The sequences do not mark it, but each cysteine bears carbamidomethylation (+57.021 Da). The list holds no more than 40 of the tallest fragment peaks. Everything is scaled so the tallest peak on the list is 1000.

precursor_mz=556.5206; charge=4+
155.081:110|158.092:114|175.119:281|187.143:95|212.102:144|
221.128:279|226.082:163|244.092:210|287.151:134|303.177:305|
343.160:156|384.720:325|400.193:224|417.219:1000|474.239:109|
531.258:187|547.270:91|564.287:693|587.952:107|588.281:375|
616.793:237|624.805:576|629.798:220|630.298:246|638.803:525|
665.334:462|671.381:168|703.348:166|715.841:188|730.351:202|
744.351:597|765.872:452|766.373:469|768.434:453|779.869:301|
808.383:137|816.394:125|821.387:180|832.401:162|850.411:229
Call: FRAQAESRDNTPGGATFNGAR
Estimated confidence: confident
Elemental formula: C92H143N33O32
Precursor error: -2.0 ppm
Protein: Outer membrane porin (SPO3430, Q5LMY2)
Position in protein: 81-101
Interpreted peaks:
y(4)+ 417.219
y(5)+ 564.287
b(14)++ 744.351
b(11)++ 638.803
y(6)+ 665.334
b(10)++ 588.281
y(3)+ 303.177
b(15)++ 779.869
y(1)+ 175.119
b(11)-H2O++ 13C 630.298
y(9)+ 850.411
y(4)-NH3+ 400.193
b(11)-H2O++ 629.798
b(13)++ 715.841
b(9)++ 531.258
b(16)-H2O++ 821.387
b(6)+ 703.348
y(9)-H2O+ 832.401
int PGG 212.102
b(2)-NH3+ 287.151
y(1)-NH3+ 158.092
int PG 155.081
y(10)++ 474.239

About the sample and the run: Species listed for the study: Alteromonas macleodii and Ruegeria pomeroyi DSS-3. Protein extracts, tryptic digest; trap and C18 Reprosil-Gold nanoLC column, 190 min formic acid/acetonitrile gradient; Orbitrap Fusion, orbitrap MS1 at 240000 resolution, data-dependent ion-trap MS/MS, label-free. The sample: strain: DSS-3; material: cells; medium: acetate. Proteolysis: trypsin. Spectrometer: Orbitrap Fusion.